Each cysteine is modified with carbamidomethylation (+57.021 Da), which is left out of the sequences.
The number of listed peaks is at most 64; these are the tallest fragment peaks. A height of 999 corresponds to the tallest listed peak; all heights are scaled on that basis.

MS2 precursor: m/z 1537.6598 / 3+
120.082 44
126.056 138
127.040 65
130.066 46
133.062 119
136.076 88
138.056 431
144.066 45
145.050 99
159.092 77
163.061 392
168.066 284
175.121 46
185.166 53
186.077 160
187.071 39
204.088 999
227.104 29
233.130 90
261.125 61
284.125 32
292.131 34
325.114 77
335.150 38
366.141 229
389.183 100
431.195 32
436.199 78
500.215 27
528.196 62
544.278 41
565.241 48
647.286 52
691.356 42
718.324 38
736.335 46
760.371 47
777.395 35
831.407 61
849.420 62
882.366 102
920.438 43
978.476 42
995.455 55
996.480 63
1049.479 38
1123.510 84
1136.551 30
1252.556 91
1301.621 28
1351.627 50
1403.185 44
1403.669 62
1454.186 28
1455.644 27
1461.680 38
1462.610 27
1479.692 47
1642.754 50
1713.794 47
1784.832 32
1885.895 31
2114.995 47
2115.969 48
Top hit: no reliable match
Measured neutral mass: 4609.958 Da

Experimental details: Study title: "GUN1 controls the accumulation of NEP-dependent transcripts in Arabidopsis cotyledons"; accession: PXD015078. The biological source of the sample is Arabidopsis thaliana. The sample: strain: Col-0; genotype: wild type; material: seedlings (cotyledons); treatment: lincomycin; time: 6 days after sowing; extract: soluble protein fraction. The digesting enzyme was trypsin. What were the spectra measured on? Q Exactive.